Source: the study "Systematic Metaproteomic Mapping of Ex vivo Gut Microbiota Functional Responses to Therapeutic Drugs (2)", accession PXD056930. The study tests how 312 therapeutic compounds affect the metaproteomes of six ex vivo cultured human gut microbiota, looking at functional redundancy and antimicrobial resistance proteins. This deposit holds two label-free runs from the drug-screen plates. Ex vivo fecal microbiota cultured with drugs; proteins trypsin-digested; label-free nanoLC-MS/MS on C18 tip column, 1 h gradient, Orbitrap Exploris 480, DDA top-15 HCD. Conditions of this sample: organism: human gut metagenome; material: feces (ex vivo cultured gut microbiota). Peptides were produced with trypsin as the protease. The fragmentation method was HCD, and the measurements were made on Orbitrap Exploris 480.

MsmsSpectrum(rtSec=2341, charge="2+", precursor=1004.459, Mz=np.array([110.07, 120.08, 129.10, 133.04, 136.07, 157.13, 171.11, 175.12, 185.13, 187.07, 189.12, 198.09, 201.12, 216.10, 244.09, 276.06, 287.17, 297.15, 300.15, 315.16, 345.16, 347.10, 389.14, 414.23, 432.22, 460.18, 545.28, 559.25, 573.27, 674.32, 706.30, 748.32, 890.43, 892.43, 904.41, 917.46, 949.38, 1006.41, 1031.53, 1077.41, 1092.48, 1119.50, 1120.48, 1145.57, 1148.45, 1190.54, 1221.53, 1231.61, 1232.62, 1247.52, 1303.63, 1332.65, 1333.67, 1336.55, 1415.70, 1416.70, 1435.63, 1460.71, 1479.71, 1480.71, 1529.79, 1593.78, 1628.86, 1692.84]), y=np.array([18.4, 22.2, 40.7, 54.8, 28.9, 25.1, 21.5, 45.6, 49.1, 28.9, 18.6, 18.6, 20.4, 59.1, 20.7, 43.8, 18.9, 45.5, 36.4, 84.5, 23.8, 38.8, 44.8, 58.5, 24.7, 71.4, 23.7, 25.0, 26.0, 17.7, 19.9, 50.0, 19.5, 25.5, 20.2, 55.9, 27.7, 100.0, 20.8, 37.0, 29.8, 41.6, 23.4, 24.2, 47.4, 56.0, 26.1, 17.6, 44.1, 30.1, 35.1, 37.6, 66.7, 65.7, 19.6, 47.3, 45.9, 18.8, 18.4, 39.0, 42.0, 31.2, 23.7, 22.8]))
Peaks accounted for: 189.12: y2+ +VA; 748.32: y7+; 1092.48: y10+ +GMR; 1221.53: y11+ +E; 1336.55: y12+ +D; 1435.63: y13+ +V; 185.13: b2+ +IA; 345.16: b3+ +C[+57.0215]; 460.18: b4+ +D; 573.27: b5+ +L; 171.11: y2-H2O+; 157.13: a2+; 133.04: imm. C(cam)
Best hit: IAC[+57.0215]DLVDEGMRTEEEAVA
Match probability: 99%
Modifications: carbamidomethylation on C3
Explained intensity: 22%
Bonds covered: 9 of 17
Measured neutral mass: 2006.903 Da
Cleavage: one end was not made by the enzyme